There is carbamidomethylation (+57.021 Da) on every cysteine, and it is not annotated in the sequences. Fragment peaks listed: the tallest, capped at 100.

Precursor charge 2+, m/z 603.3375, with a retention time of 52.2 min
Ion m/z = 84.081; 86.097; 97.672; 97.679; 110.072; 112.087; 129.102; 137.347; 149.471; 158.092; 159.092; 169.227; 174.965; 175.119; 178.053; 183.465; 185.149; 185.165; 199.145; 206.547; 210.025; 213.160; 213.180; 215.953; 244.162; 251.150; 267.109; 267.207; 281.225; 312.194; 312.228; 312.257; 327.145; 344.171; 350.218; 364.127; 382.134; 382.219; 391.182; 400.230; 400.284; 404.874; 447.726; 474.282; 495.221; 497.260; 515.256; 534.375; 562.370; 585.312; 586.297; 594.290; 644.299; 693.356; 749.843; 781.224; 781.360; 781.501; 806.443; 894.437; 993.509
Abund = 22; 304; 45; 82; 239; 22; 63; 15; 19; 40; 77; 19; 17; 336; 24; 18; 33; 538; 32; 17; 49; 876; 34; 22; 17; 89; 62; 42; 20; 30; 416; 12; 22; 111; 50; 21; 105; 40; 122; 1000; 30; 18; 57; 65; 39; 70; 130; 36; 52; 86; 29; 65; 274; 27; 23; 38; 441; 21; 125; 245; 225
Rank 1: LVVLHEDPQR
Probability correct: 99%
PTMs: none | Precursor mass error: +3.3 ppm | Bond coverage: 7 of 9 | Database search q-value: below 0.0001 | Protein's organism: Leishmania tarentolae | Residues the ladder does not order: L1-V2, P8-Q9
Ions assigned: imm L/I at 86.097; imm H at 110.072; imm R-NH3 at 112.087; y(1)-NH3 at 158.092; y(1) at 175.119; a(2) at 185.165; VV internal at 199.145; b(2) at 213.160; LH internal at 251.150; HE internal at 267.109; b(3) at 312.228; VLH internal at 350.218; HED-H2O internal at 364.127; HED internal at 382.134; y(3)-H2O at 382.219; y(6) 2+ at 391.182; y(3) at 400.230; y(7) 2+ at 447.726; LHED internal at 495.221; y(8) 2+ at 497.260; y(4) at 515.256; a(5) at 534.375; b(5) at 562.370; y(5) at 644.299; y(6) at 781.360; b(7) at 806.443; y(7) at 894.437; y(8) at 993.509

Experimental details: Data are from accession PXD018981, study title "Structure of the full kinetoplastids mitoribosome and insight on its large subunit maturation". The study covers Leishmania tarentolae and Trypanosoma cruzi cruzi. Proteins were digested with trypsin. Instrument = Q Exactive; fragmentation = HCD.